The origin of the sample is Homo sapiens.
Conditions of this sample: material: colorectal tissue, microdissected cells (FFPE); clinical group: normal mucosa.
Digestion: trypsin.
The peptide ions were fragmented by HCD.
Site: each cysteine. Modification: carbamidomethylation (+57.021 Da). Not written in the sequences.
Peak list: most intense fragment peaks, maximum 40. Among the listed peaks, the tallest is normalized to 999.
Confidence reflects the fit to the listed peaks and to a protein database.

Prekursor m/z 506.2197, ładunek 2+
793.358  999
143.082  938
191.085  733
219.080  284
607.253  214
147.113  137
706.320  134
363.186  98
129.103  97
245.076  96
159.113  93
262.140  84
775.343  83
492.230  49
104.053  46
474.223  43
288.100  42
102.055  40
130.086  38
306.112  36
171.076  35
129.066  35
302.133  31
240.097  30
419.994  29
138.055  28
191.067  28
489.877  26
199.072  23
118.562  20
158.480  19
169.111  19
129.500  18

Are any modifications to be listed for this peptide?
No, nothing to report.

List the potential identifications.
SMSVDETDK [99%]

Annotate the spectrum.
147.11 (y1+) | 262.14 (y2+) | 363.19 (y3+) | 492.23 (y4+) | 607.25 (y5+) | 706.32 (y6+) | 793.36 (y7+) | 219.08 (b2+) | 306.11 (b3+) | 129.10 (y1-H2O+) | 130.09 (y1-NH3+) | 474.22 (y4-H2O+) | 775.34 (y7-H2O+) | 288.10 (b3-H2O+) | 191.09 (a2+) | 245.08 (int DE) | 302.13 (int SVD) | 102.06 (imm E) | 104.05 (imm M)

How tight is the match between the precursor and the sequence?
The m/z calculates to 506.2186, so the error is +2.2 ppm.